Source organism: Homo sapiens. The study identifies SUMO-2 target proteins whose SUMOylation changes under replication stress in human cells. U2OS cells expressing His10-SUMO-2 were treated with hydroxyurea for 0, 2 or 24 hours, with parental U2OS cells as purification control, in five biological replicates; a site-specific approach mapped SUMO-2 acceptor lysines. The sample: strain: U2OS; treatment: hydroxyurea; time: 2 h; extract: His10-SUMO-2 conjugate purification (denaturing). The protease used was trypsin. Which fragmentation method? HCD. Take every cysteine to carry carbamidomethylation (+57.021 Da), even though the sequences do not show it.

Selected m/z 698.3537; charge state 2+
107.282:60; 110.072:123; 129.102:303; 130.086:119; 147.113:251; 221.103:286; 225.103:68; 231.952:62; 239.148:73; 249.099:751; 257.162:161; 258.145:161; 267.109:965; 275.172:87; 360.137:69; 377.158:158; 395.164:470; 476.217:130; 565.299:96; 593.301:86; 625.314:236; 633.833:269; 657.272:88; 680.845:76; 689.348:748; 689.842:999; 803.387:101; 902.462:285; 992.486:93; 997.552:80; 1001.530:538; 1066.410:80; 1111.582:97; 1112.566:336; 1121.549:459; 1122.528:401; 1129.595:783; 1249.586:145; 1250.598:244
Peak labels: 110.072: immonium H; 129.102: y1-H2O; 130.086: y1-NH3; 147.113: y1; 249.099: b2-H2O; 257.162: y2-H2O; 258.145: y2-NH3; 267.109: b2; 275.172: y2; 377.158: b3-H2O; 395.164: b3; 476.217: b4-H2O; 565.299: y9++; 593.301: b5; 625.314: y10-NH3++; 633.833: y10++; 689.348: p-H2O++; 689.842: p-NH3++; 803.387: y6; 902.462: y7; 992.486: b8; 1001.530: y8; 1111.582: y9-H2O; 1112.566: y9-NH3; 1121.549: b9; 1129.595: y9; 1249.586: b10
First choice: EHQVVRNEEQK (99%)
Calculated monoisotopic mass: 1394.6902 Da
Protein's organism: Homo sapiens
Measured neutral mass: 1394.693 Da